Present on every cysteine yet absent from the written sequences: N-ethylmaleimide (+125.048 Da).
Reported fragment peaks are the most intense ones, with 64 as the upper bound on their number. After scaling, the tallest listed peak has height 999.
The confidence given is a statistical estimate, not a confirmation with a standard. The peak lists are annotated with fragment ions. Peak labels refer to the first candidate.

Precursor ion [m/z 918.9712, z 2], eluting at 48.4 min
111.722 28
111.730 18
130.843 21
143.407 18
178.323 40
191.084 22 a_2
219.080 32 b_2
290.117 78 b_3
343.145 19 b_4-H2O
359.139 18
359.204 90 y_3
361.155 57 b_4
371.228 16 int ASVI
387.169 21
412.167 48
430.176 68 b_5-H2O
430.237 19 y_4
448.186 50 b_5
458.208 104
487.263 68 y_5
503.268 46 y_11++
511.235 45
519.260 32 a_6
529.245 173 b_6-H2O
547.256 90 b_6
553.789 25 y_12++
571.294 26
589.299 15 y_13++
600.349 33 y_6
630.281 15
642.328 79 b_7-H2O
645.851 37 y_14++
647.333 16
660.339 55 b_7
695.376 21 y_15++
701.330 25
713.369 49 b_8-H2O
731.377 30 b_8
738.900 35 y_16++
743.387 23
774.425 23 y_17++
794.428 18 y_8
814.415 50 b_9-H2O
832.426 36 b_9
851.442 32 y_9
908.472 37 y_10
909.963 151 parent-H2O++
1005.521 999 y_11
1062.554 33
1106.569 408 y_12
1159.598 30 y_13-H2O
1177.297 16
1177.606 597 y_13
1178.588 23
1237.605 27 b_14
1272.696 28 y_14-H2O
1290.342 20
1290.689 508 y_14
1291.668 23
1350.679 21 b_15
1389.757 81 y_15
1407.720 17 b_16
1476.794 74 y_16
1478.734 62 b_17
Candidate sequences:
#1 SMAASVIATPGGGHIGAPSR (0.99)
PTMs: none
Calculated monoisotopic mass: 1835.9312 Da
Intensity explained: 88%
Bond coverage: 15 of 19
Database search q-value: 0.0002
Observed mass: 1835.928 Da
Residues whose order the peaks leave open: S1-M2, G13-H14, P18-R20

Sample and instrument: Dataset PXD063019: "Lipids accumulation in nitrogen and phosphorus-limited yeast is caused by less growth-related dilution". The study's record names Yarrowia lipolytica and Rhodotorula toruloides. Sample details: strain: IFO0880; material: cells; method: label-free data-dependent acquisition, Orbitrap Fusion Lumos. The digest was prepared with trypsin. Spectra were acquired by HCD fragmentation.